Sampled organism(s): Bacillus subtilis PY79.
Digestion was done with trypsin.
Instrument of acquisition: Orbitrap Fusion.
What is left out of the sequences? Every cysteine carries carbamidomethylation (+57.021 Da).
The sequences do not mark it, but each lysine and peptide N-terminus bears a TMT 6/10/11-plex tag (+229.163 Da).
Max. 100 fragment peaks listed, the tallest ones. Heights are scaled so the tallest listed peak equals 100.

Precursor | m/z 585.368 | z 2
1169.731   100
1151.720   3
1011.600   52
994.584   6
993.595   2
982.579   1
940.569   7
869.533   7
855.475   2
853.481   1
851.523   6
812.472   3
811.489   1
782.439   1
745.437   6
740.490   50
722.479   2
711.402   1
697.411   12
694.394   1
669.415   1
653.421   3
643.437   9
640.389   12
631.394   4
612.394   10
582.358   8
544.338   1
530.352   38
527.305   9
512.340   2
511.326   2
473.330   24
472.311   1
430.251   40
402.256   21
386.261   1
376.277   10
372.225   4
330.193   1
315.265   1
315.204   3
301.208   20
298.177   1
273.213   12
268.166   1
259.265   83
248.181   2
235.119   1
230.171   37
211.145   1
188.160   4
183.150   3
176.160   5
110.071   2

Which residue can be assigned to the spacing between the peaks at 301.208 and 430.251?
The match is glutamate (E): gap 129.043, residue mass 129.043.

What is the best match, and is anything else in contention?
AEPLGPK
ID confidence: 99%

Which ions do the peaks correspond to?
183.150,internal-PL-CO
211.145,internal-PL
230.171,intact tag
268.166,internal-PLG
273.213,a1
301.208,b1
376.277,y1
402.256,a2
430.251,b2
473.330,y2
512.340,y3-H2O
527.305,b3
530.352,y3
612.394,a4
640.389,b4
643.437,y4
669.415,a5
697.411,b5
740.490,y5
851.523,y6-H2O
869.533,y6
1169.731,p

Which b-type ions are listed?
b1, b2, b3, b4 and b5.

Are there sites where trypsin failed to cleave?
No.

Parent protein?
Dipicolinate synthase subunit B (dpaB, Q04810), residues 77 to 83.

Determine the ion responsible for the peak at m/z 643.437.
The peak at m/z 643.437 is the ion y4, which here means the last 4 residues (LGPK), charge 1+.